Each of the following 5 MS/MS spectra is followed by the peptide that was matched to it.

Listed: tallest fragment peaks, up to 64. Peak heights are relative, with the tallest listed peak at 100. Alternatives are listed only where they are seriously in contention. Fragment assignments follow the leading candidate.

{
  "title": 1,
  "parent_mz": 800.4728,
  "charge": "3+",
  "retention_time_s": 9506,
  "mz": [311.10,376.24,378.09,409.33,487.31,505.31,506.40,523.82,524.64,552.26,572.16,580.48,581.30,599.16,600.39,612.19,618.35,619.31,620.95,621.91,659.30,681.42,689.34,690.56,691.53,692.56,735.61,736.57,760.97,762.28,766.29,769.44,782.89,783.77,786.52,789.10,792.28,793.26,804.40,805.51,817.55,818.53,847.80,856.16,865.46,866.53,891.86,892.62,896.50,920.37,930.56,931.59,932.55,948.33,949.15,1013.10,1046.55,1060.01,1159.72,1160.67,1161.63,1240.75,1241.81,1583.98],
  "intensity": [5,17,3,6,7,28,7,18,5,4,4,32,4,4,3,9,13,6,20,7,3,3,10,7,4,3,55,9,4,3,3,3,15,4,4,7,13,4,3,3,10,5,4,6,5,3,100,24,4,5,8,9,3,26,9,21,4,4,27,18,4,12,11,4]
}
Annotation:
376.24: y1 +K(tmt)
505.31: y2 +E
618.35: y3 +L
689.34: y4 +A
817.55: y5 +Q
409.33: y5²⁺
930.56: y6 +I
1240.75: y9 +PNV
620.95: y9²⁺
804.40: b5
1046.55: b7 +NQ
523.82: b7²⁺
1159.72: b8 +L
580.48: b8²⁺
735.61: b11²⁺ +PNV
792.28: b12²⁺ +I
856.16: b13²⁺ +Q
891.86: b14²⁺ +A
948.33: b15²⁺ +L
487.31: y2-H2O
786.52: b5-H2O
782.89: b12-H2O²⁺
612.19: y9-H2O²⁺ or y9-NH3²⁺
619.31: y3 iso1
818.53: y5 iso1
1160.67: b8 iso1
1241.81: y9 iso1
Putative peptide: (tmt)-LYQGINQLPNVIQALEK(tmt)
Certainty: 99%
Bonds covered: 9 of 16
Species: Homo sapiens

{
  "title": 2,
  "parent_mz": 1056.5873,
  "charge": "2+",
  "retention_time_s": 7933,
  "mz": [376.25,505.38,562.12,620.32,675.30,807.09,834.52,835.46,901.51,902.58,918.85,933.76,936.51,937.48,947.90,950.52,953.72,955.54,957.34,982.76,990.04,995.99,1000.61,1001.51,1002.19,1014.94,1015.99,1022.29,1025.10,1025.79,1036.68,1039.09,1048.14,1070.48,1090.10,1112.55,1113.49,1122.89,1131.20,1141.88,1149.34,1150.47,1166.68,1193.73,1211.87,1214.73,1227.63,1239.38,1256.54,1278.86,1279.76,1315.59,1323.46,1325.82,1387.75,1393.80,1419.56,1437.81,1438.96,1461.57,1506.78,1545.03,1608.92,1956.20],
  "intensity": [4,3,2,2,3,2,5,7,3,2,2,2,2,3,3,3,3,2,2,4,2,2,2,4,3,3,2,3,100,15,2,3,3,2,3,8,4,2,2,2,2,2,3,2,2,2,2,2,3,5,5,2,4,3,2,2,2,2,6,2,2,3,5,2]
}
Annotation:
376.25: y1 +K(tmt)
505.38: y2 +E
620.32: y3 +D
834.52: y5 +IT
1112.55: y7 +YD
1437.81: y10 +ILV
675.30: b5
901.51: b7 +IL
1000.61: b8 +V
1278.86: b10 +YD
902.58: b7 iso1
1113.49: y7 iso1
Putative peptide: (tmt)-GAM(ox)GIILVYDITDEK(tmt)
Certainty: 90%
Bonds covered: 7 of 14
Species: Homo sapiens

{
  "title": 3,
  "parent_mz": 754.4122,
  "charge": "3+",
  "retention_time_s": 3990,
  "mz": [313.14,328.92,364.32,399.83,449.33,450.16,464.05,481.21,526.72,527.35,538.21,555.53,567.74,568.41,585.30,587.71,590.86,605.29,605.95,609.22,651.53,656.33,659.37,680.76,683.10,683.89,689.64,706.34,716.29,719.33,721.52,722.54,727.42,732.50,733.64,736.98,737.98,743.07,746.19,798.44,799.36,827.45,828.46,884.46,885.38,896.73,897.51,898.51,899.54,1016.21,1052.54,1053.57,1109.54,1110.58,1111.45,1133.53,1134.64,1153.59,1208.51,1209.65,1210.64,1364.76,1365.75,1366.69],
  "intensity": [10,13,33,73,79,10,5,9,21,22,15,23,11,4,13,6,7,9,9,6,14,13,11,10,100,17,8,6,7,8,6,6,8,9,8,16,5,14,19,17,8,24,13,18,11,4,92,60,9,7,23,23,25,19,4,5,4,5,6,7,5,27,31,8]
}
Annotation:
659.37: y7
827.45: y9 +PA
884.46: y10 +G
1052.54: y12 +PA
526.72: y12²⁺
1109.54: y13 +G
555.53: y13²⁺
590.86: y14²⁺ +A
1364.76: y16 +PS
683.10: y16²⁺
732.50: y17²⁺ +V
585.30: b5
656.33: b6 +A
328.92: b6²⁺
727.42: b7 +A
364.32: b7²⁺
798.44: b8 +A
399.83: b8²⁺
897.51: b9 +V
449.33: b9²⁺
1209.65: b13
605.29: b13²⁺
689.64: b15²⁺ +PA
799.36: b8 iso1
828.46: y9 iso1
885.38: y10 iso1
898.51: b9 iso1
1110.58: y13 iso1
1210.64: b13 iso1
Putative peptide: (tmt)-AAAAAAAAVPSAGPAGPAPTSAAGR
Certainty: 90%
Bonds covered: 11 of 24
Species: Homo sapiens

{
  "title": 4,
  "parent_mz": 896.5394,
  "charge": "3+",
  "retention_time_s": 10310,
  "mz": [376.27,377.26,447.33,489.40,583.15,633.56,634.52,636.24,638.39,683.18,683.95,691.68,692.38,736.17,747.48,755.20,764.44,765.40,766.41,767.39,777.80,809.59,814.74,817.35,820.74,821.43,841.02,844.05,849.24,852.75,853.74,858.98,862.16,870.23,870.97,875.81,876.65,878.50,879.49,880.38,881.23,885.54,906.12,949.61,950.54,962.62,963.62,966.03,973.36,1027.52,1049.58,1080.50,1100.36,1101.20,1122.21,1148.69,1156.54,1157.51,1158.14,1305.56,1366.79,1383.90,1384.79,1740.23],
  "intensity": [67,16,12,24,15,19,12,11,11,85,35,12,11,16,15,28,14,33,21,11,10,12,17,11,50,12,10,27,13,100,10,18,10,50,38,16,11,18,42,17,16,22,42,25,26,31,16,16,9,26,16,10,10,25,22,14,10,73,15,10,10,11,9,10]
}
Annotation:
376.27: y1 +K(tmt)
489.40: y2 +I
636.24: y3 +M(ox)
765.40: y4 +E
878.50: y5 +L
949.61: y6 +A
692.38: b12²⁺
764.44: b14²⁺ +SG
820.74: b15²⁺ +L
870.23: b16²⁺ +V
1100.36: b20²⁺
1156.54: b21²⁺ +I
747.48: y4-H2O
633.56: b11-H2O²⁺
683.18: b12-H2O²⁺
755.20: b14-H2O²⁺
377.26: y1 iso1
766.41: y4 iso1
Putative peptide: (tmt)-IIPAIATTTATVSGLVALEM(ox)IK(tmt)
Certainty: 90%
Bonds covered: 9 of 21
Species: Homo sapiens

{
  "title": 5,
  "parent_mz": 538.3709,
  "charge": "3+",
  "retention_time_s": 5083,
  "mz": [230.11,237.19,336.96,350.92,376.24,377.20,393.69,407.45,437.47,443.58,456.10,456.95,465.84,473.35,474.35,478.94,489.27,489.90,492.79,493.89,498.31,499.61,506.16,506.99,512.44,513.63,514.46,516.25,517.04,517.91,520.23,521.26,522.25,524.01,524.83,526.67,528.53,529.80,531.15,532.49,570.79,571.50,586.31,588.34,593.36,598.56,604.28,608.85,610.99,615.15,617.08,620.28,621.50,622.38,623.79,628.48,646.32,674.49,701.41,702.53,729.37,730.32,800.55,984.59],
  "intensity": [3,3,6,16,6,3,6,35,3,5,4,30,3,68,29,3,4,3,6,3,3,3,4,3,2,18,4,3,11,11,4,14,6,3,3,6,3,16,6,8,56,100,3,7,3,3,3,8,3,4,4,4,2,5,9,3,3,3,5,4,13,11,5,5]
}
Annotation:
376.24: y1 +K(tmt)
473.35: y2 +P
588.34: y3 +D
701.41: y4 +L
800.55: y5 +V
350.92: b2²⁺ +(tmt)-K(tmt)L
407.45: b3²⁺ +I
456.95: b4²⁺ +V
570.79: b6²⁺ +LD
513.63: b5²⁺ or y7²⁺
474.35: y2 iso1
Putative peptide: (tmt)-K(tmt)LIVLDPK(tmt)
Certainty: 99%
Bonds covered: 6 of 7
Species: Homo sapiens

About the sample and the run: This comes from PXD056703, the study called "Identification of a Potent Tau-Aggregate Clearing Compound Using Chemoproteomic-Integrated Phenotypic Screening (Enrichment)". The origin of the sample is Homo sapiens. Sample conditions: strain: SH-SY5Y; material: cell lysate; extract: streptavidin enrichment of probe-labelled proteins. enzyme=trypsin. Acquisition: CID on Orbitrap Fusion Lumos. Low-resolution MS/MS; allow 0.5 m/z on fragment masses.